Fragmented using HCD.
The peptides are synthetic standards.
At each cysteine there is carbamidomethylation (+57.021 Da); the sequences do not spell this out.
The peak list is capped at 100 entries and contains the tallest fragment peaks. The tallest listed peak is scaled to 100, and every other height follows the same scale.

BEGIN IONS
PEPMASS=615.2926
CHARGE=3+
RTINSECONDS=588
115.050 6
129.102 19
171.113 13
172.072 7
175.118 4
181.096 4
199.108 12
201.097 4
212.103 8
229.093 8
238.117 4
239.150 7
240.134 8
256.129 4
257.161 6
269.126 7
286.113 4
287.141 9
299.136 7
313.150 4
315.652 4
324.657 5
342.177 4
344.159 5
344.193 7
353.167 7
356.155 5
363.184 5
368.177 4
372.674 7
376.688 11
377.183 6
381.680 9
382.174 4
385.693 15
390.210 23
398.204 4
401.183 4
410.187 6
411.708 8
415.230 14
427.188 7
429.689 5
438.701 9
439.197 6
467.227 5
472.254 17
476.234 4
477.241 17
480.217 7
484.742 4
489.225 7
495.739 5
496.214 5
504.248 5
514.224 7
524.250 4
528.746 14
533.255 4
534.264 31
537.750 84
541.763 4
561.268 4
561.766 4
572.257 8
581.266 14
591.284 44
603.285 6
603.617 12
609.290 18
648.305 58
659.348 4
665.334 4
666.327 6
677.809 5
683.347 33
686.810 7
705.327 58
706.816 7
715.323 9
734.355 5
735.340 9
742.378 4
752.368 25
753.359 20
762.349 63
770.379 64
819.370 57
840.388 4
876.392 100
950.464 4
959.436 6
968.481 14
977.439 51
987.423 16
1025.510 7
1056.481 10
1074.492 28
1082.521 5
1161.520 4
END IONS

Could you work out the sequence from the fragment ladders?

Neutral precursor mass: 1842.856 Da, from m/z 615.2926 at charge 3+.

We read the y series from the C-terminus, starting from water plus a proton (19.018):
y1 175.118: +156.100 = R
y ion 390.210: +215.092 = possibly N + T, or Q + S (order not shown)
y ion 477.241: +87.031 = S
y ion 534.264: +57.023 = G
y ion 591.284: +57.020 = G
y ion 648.305: +57.021 = G
y ion 705.327: +57.022 = G
y ion 762.349: +57.022 = G
y ion 819.370: +57.021 = G
y ion 876.392: +57.022 = G
y ion 977.439: +101.047 = T
y ion 1074.492: +97.053 = P
y ion 1161.520: +87.028 = S
What remains between the final y ion and the whole peptide (MH+)? 682.34 = an unread stretch

b series (read from the N-terminus; start 1.007, a proton):
b2 257.161: +256.154 = possibly K + Q (order not shown)
b3 344.193: +87.032 = S
b4 415.230: +71.037 = A
b5 472.254: +57.024 = G
b7 683.347: +211.093 = possibly N + P (order not shown)
b8 770.379: +87.032 = S
b10 968.481: +198.102 = possibly P + T (order not shown)
b11 1025.510: +57.029 = G
b12 1082.521: +57.011 = G

Combined: <gap 256.154>SAG<gap 211.093>SPTGGGGGGGS<gap 215.092>R. These steps give only the mass of each gap.

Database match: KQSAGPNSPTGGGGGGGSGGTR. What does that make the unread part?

KQ weighs 256.154, for the gap of 256.154.
PN weighs 211.096, for the gap of 211.093.
GGT weighs 215.091, for the gap of 215.092.
Whole peptide: calculated 1842.857 Da, measured 1842.856.

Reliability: secure, 99%
Peak assignments:
y12: 876.392
y14++: 537.750
b8: 770.379
y10: 762.349
y9: 705.327
y8: 648.305
y11: 819.370
y13: 977.439
y7: 591.284
b7: 683.347
y6: 534.264
y14: 1074.492
b8-H2O: 752.368
y4: 390.210
b8-NH3: 753.359
precursor-H2O+++: 609.290
y5: 477.241
b5: 472.254
b8++: 385.693
b4: 415.230
b10: 968.481
y15++: 581.266
y14-H2O++: 528.746
int PT-CO: 171.113
int PT: 199.108
b8-H2O++: 376.688
y14-H2O: 1056.481
y10++: 381.680
y18++: 715.323
y7-H2O++: 287.141
y12++: 438.701
int PN: 212.103
b2-NH3: 240.134
int GGGG: 229.093
y15-H2O++: 572.257
b2-H2O: 239.150
y13-H2O++: 480.217
int GGG: 172.072
y18-NH3++: 706.816
y17++: 686.810
b11: 1025.510
int GPN: 269.126
y13++: 489.225
int PNS: 299.136
y9++: 353.167
y10-H2O++: 372.674
b3: 344.193
b8-NH3++: 377.183
y11++: 410.187
int GG: 115.050
b7-NH3: 666.327
b2: 257.161
y13-H2O: 959.436
int GPNS: 356.155
y17-H2O++: 677.809
y9-H2O++: 344.159
b12: 1082.521
y8++: 324.657
b11-H2O++: 504.248
y1: 175.118
b7-H2O: 665.334
int PTG: 256.129
y11-H2O++: 401.183
b12-NH3++: 533.255
b10-NH3++: 476.234
b4-NH3: 398.204
b10++: 484.742
int PTG-H2O: 238.117
b10-H2O: 950.464
y8-H2O++: 315.652
b7++: 342.177
y15: 1161.520
b13-NH3++: 561.766
int SAGP: 313.150
b13-H2O++: 561.268
b12++: 541.763
int PT-H2O: 181.096